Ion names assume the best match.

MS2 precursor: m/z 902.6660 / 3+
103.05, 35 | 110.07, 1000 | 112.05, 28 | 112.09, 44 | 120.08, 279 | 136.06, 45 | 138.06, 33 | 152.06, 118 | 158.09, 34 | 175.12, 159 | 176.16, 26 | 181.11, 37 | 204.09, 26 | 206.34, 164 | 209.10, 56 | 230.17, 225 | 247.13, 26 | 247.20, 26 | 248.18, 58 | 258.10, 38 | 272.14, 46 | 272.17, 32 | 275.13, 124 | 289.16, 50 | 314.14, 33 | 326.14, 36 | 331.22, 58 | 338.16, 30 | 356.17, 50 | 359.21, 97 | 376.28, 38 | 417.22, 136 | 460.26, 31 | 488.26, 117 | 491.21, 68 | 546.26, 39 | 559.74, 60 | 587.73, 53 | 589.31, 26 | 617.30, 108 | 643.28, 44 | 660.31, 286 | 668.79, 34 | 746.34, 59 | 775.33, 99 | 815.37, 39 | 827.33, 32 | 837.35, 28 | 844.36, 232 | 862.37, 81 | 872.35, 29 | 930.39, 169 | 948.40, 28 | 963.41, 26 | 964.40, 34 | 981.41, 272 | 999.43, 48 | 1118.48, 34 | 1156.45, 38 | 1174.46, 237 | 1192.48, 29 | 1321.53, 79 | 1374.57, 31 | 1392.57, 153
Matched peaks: [(110.07, "imm. H"), (660.31, "y5"), (120.08, "imm. F"), (981.41, "y8-H3PO4"), (1174.46, "b8-H3PO4"), (844.36, "y7-H3PO4"), (230.17, "intact tag"), (930.39, "b6-H3PO4"), (175.12, "y1"), (1392.57, "b10-H3PO4"), (417.22, "y3"), (275.13, "HH internal"), (488.26, "b2"), (617.30, "b3"), (775.33, "y6"), (359.21, "b1"), (1321.53, "b9-H3PO4"), (491.21, "y8-H3PO4²⁺"), (559.74, "y9-H3PO4²⁺"), (746.34, "b4"), (331.22, "a1"), (209.10, "AH internal"), (289.16, "y2"), (356.17, "FAH internal"), (272.14, "y2-NH3"), (643.28, "y5-NH3"), (112.09, "imm. R-NH3"), (546.26, "y4"), (815.37, "b5-H3PO4"), (181.11, "AH-CO internal"), (158.09, "y1-NH3"), (1118.48, "y9-H3PO4"), (668.79, "y11-H3PO4²⁺"), (460.26, "a2"), (247.13, "HH-CO internal"), (589.31, "a3")]
Putative peptide: [TMT6plex]-EEEES[Phospho]DEDFAHHS[Phospho]DNEQNR
Assignment confidence: almost certain, 99%
Modifications: a TMT 6/10/11-plex tag on the N-terminus, phosphorylation on S5 and phosphorylation on S13
Chemical formula: C99[13C]4H151N30[15N]O51P2
Theoretical neutral mass: 2704.9755 Da
Precursor error: +0.2 ppm
Protein: WASH complex subunit 2A (WASHC2A, Q641Q2)
Residues: 226-244
Neutral mass: 2704.976 Da
Order not fixed by the main ion series: S5-S13

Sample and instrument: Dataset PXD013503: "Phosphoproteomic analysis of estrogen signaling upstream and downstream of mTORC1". In terms of species, the sample is from Homo sapiens. The sample: strain: MCF-7; material: cells; mixed conditions: estrogen; estrogen plus rapamycin. The mass spectrometer used for acquisition was Q Exactive.